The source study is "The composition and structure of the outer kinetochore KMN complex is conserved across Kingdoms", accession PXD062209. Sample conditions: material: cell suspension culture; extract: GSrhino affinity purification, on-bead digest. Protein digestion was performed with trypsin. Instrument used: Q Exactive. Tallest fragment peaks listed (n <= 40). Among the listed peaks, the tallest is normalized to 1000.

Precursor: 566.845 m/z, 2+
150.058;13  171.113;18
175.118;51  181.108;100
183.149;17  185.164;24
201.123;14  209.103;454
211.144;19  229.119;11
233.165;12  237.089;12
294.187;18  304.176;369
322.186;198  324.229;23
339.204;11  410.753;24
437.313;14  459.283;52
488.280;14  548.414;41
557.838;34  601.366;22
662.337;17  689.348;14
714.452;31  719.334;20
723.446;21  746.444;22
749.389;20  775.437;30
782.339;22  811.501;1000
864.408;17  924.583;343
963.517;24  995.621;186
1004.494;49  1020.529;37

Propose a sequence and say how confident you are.
HAIPILLAER [99%]

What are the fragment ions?
mz,ion
175.12,y1
181.11,a2
183.15,int. IP-28
209.10,b2
211.14,int. IP
304.18,b3-18
322.19,b3
324.23,int. IPI
437.31,int. IPIL
488.28,y4
557.84,parent-18(2+)
601.37,y5
714.45,y6
811.50,y7
924.58,y8
995.62,y9

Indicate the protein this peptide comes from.
DEAD-box ATP-dependent RNA helicase 11 (RH11, Q8LA13), residues 180 to 189.

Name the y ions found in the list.
y1, y4, y5, y6, y7, y8 and y9.

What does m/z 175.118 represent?
m/z 175.118 is labelled y1, which refers to the last residue (R), charge 1+.